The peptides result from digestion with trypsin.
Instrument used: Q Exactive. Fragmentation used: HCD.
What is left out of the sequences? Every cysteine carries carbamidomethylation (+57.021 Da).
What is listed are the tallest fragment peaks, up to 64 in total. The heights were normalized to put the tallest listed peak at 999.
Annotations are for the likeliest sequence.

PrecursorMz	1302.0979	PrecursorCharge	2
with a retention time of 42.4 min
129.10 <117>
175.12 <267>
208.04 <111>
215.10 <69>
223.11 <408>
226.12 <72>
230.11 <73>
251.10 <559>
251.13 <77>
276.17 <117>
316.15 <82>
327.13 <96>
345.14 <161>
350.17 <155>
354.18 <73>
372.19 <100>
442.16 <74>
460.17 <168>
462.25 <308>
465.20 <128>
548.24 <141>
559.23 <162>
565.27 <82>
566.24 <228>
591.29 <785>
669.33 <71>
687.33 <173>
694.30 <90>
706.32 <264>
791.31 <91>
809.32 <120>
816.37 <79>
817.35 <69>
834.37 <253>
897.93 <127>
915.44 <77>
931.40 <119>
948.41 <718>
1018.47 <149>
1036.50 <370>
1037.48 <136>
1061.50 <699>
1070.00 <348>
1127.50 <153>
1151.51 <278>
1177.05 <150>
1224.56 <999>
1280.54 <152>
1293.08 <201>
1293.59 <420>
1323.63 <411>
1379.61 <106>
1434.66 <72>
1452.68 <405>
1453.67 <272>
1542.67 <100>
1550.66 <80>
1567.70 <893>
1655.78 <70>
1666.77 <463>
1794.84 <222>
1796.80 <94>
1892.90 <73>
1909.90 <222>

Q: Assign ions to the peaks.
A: {"175.12": "y1+", "276.17": "y2+", "462.25": "y3+", "591.29": "y4+", "706.32": "y5+", "834.37": "y6+", "948.41": "y7+", "1061.50": "y8+", "1224.56": "y9+", "1323.63": "y10+", "1452.68": "y11+", "1567.70": "y12+", "1666.77": "y13+", "1794.84": "y14+", "897.93": "y14++", "1909.90": "y15+", "1070.00": "y17++", "1127.50": "y18++", "1177.05": "y19++", "251.10": "b2+", "350.17": "b3+", "465.20": "b4+", "566.24": "b5+", "694.30": "b6+", "809.32": "b7+", "1036.50": "b9+", "1151.51": "b10+", "1379.61": "b12+", "1542.67": "b13+", "1655.78": "b14+", "816.37": "y6-H2O+", "817.35": "y6-NH3+", "931.40": "y7-NH3+", "1434.66": "y11-H2O+", "1550.66": "y12-NH3+", "548.24": "b5-H2O+", "791.31": "b7-H2O+", "1018.47": "b9-H2O+", "223.11": "a2+", "1293.08": "precursor-H2O++", "1293.59": "precursor-NH3++", "215.10": "internal VD", "230.11": "internal TQ", "316.15": "internal VDT", "327.13": "internal DTQ-H2O", "345.14": "internal DTQ", "372.19": "internal QDK", "460.17": "internal DTQD"}

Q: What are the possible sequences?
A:
1. SYVDTQDKVDEVYLNQDEWTR (confident)

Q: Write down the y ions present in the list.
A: y1, y2, y3, y4, y5, y6, y7, y8, y9, y10, y11, y12, y13, y14, y15, y17, y18 and y19.

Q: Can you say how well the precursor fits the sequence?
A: Against the calculated m/z of 1302.0984, the error is -0.4 ppm.

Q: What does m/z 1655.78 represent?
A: For m/z 1655.78, the assignment is b14+: the first 14 residues (SYVDTQDKVDEVYL), charge 1+.

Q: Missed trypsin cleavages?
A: 1 found, after K8.